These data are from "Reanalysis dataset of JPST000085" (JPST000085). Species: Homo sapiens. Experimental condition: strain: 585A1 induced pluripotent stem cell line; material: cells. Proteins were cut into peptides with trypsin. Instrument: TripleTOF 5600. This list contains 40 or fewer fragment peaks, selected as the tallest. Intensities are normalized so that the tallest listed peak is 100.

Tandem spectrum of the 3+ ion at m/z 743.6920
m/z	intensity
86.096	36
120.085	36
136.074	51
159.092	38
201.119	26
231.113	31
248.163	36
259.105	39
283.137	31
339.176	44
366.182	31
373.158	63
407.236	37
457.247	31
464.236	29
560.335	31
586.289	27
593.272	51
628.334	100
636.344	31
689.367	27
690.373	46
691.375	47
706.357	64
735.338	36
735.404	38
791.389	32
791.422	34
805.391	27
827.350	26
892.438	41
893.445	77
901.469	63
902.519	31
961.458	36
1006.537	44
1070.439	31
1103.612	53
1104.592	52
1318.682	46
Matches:
* SSNYVLTDEQSLWIEDTTK [90%]
Elemental formula: C97H149N23O37
Share of listed intensity explained: 21%
Bond coverage: 5 of 18
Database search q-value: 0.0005
From protein: THO complex subunit 1 (THOC1, Q96FV9)
Taxon: Homo sapiens
Neutral mass: 2228.054 Da
Peak identities: 248.163 -> y2; 464.236 -> y4; 593.272 -> y5; 706.357 -> y6; 892.438 -> y7; 86.096 -> Imm-L/I; 136.074 -> Imm-Y; 159.092 -> Imm-W